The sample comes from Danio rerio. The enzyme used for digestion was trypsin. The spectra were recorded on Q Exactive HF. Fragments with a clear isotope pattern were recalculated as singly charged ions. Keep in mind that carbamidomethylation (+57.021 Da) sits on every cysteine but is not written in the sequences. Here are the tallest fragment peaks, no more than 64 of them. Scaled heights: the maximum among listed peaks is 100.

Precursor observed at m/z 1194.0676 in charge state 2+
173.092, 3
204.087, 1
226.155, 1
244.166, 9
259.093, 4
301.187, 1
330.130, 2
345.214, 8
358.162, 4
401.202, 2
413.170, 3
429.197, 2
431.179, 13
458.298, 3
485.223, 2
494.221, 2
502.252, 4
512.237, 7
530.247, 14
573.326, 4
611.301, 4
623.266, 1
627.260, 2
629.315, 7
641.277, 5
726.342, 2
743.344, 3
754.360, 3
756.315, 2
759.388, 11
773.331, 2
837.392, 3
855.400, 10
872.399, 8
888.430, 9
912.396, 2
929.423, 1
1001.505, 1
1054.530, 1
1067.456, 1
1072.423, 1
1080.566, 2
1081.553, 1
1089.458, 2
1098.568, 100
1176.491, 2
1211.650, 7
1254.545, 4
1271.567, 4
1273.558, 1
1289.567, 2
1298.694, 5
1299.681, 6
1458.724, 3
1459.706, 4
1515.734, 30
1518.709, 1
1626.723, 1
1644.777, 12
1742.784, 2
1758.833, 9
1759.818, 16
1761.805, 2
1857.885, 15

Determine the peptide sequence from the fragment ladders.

The neutral mass calculated from the precursor m/z 1194.0676 and charge 2+ is 2386.121 Da.

y ions, from the C-terminus, starting at water plus a proton (19.018):
y2 244.166: +225.148 = possibly K + P (order not shown)
y3 345.214: +101.048 = T
y4 458.298: +113.084 = L/I
y5 573.326: +115.028 = D
y(n) 759.388: +186.062 = possibly W, or A + D, or E + G (order not shown)
y(n) 888.430: +129.042 = E
y(n) 1001.505: +113.075 = L/I
y(n) 1098.568: +97.063 = P
y(n) 1211.650: +113.082 = L/I
y(n) 1298.694: +87.044 = S
y(n) 1458.724: +160.030 = C(+57.02)
y(n) 1515.734: +57.010 = G
y(n) 1644.777: +129.043 = E
y(n) 1758.833: +114.056 = N
y(n) 1857.885: +99.052 = V
Beyond the last y ion, up to the whole peptide (MH+): 529.24 = an open gap

Reading the b ions from the N-terminus, with a proton (1.007) as the start:
b2 173.092: +172.085 = possibly A + T (order not shown)
b4 431.179: +258.087 = possibly E + E
b5 530.247: +99.068 = V
b6 629.315: +99.068 = V
b8 872.399: +243.084 = possibly D + Q, or E + N, or G + W (order not shown)
b9 929.423: +57.024 = G
b10 1089.458: +160.035 = C(+57.02)
b11 1176.491: +87.033 = S
b12 1289.567: +113.076 = L/I

What the steps support is <gap 172.085><gap 258.087>VVNEGCSLPLE<gap 186.062>DLT<gap 225.148>; they leave the rest open. Mass does not tell L from I, so L stands for either.

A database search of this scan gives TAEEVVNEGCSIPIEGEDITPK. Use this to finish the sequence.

172.085 Da is TA, whose residues add up to 172.085.
258.087 Da is EE, whose residues add up to 258.085.
186.062 Da is GE, whose residues add up to 186.064.
225.148 Da is PK, whose residues add up to 225.148.
Calculated mass 2386.121 Da; observed 2386.121 Da.

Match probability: 99%
Peak labels: 1098.568 y10+; 1515.734 y14+; 1857.885 y17+; 530.247 b5+; 431.179 b4+; 1644.777 y15+; 759.388 y7+; 1758.833 y16+; 244.166 y2+; 888.430 y8+; 345.214 y3+; 872.399 b8+; 1211.650 y11+; 512.237 b5-H2O+; 629.315 b6+; 1298.694 y12+; 641.277 internal PIEGED; 573.326 y5+; 1271.567 b12-H2O+; 502.252 a5+; 358.162 internal EEV; 259.093 internal EE; 611.301 b6-H2O+; 1458.724 y13+; 173.092 b2+; 458.298 y4+; 413.170 b4-H2O+; 330.130 internal AEE; 912.396 b9-NH3+; 429.197 internal AEEV; 1080.566 y10-H2O+; 1176.491 b11+; 1289.567 b12+; 1089.458 b10+; 1001.505 y9+; 226.155 y2-H2O+; 929.423 b9+; 1081.553 y10-NH3+; 1072.423 b10-NH3+